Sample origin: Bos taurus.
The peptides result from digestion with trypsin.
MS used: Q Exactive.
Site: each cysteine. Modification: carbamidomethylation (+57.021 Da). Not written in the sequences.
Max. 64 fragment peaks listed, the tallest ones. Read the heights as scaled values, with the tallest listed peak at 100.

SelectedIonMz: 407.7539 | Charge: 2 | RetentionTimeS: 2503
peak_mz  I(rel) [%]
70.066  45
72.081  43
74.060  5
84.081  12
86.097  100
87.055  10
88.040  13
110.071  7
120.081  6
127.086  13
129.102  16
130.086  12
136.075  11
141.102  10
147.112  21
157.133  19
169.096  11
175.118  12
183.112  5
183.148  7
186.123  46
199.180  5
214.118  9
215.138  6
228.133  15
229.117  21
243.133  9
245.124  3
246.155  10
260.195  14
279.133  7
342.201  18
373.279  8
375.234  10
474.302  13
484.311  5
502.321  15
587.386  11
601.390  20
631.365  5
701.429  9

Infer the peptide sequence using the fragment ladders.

A precursor at m/z 407.7539 with charge 2+ means a neutral mass of 813.493 Da.

y-ion series, C-terminus onward, starting at 19.018 (water plus a proton):
y1 147.112: +128.094 = K
y2 260.195: +113.083 = L/I
y3 373.279: +113.084 = L/I
y4 502.321: +129.042 = E
y5 601.390: +99.069 = V
Step from the last y ion to MH+: 213.11 = a gap that could be G + R, or N + V

These singly charged ions give only part of the sequence: {213.11}VELLK. L is written for L/I.

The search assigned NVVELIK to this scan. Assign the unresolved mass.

213.11: NV, 213.111 by calculation
The peptide's calculated mass is 813.496 Da.

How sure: firm
Assigned peaks:
147.11 → y1 +K
260.20 → y2 +I
373.28 → y3 +L
502.32 → y4 +E
601.39 → y5 +V
214.12 → b2 +NV
129.10 → y1-H2O
130.09 → y1-NH3
484.31 → y4-H2O
87.06 → a1
186.12 → a2
215.14 → int(EL-CO)
229.12 → int(VE)
243.13 → int(EL)
342.20 → int(VEL)
72.08 → V immonium
84.08 → K-NH3 immonium
86.10 → L/I immonium